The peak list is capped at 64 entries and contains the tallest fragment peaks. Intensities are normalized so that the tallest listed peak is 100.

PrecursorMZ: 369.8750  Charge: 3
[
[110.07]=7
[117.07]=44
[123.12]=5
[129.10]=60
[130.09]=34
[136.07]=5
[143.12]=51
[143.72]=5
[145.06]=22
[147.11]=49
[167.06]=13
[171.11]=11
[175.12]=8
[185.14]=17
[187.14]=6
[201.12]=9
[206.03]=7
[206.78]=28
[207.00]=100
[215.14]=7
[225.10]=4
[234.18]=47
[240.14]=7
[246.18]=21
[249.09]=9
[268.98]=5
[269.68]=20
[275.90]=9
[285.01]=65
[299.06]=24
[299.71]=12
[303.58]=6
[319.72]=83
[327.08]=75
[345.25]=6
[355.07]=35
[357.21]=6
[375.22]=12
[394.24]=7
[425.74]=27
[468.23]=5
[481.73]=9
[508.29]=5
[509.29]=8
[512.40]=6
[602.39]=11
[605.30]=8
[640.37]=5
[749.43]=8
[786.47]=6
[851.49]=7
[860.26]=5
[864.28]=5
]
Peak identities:
- 117.07: a2
- 129.10: y1-H2O
- 130.09: y1-NH3
- 145.06: b2
- 147.11: y1
- 240.14: b3-H2O
- 246.18: y2
- 345.25: y3
- 357.21: internal-EKV
- 375.22: y6++
- 425.74: y7++
- 602.39: y5
- 749.43: y6
Call: SGLTM[Oxidation]EKVVK
ID confidence: 0.99
Next best: n/a
Calculated mass: 1106.6005 Da
Error: +2.4 ppm
Matched intensity: 29%
Bond coverage: 7 of 9
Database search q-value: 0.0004
Protein: DNA-directed RNA polymerase subunit Rpo1C (rpo1C, Q8U0M5)
Residues: 173-182
Protein's organism: Pyrococcus furiosus
Measured neutral mass: 1106.603 Da
Order not shown by the fragments: S1-G2, E6-K7

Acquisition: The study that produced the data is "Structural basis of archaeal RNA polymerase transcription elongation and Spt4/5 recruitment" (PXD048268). Species: Pyrococcus furiosus. His-tag pulldown on MagneHis beads from lysed cells, acetone precipitation, SDS-PAGE with 23 gel slices, in-gel trypsin digestion, C18 nanoLC, Q Exactive HF DDA Top30; Mascot-merged results per lane. Recorded for this sample: material: His-tag affinity eluate from cell lysate; genotype: His-tagged rpoD (RNA polymerase subunit D); treatment: pulldown bait: His-tagged RNA polymerase; time: 12 hours growth; medium: half-strength SME with yeast extract, peptone, pyruvate; setting: 95 °C, anaerobic. Peptides were generated by digestion with trypsin. Data acquired on Q Exactive HF.